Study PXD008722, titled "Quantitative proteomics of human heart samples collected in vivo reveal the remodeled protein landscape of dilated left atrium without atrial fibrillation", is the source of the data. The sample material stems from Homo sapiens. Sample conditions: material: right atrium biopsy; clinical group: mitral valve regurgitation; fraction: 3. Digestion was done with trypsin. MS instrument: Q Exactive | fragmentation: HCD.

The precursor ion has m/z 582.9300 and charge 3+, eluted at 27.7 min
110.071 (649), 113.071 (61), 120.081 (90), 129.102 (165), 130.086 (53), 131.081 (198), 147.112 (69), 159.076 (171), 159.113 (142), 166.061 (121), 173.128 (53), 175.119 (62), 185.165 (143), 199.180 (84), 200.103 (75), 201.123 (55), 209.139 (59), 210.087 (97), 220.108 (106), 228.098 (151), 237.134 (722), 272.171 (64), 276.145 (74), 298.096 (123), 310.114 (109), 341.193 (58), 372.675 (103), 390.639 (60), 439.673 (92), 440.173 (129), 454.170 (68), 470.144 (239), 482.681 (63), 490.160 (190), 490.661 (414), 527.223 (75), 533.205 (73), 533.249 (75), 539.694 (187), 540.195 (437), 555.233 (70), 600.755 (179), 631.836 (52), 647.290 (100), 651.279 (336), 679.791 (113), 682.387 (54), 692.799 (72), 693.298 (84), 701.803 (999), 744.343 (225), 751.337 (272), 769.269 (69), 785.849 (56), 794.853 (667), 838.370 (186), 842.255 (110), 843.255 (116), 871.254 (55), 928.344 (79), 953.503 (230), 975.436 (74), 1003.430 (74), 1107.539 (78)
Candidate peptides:
* ASSVTTFTGEPNTC[Carbamidomethyl]PR with a sodium ion in place of a proton (+21.982 Da) (unlocalised)	0.90
Protein's organism: Homo sapiens
Neutral mass: 1745.768 Da
Peak assignments: 120.081 imm. F | 131.081 a2 | 159.076 b2 | 173.128 int VT-CO | 175.119 y1 | 201.123 int VT | 228.098 b3-H2O | 272.171 y2 | 372.675 y6++ | 439.673 y7-NH3++ | 527.223 y9++ | 533.249 y4 | 600.755 y10++ | 647.290 y5 | 651.279 y11++ | 692.799 y12-H2O++ | 693.298 y12-H2O++ isotope | 701.803 y12++ | 744.343 y6 | 751.337 y13++ | 785.849 y14-H2O++ | 794.853 y14++ | 838.370 y15++ | 975.436 a10 | 1003.430 b10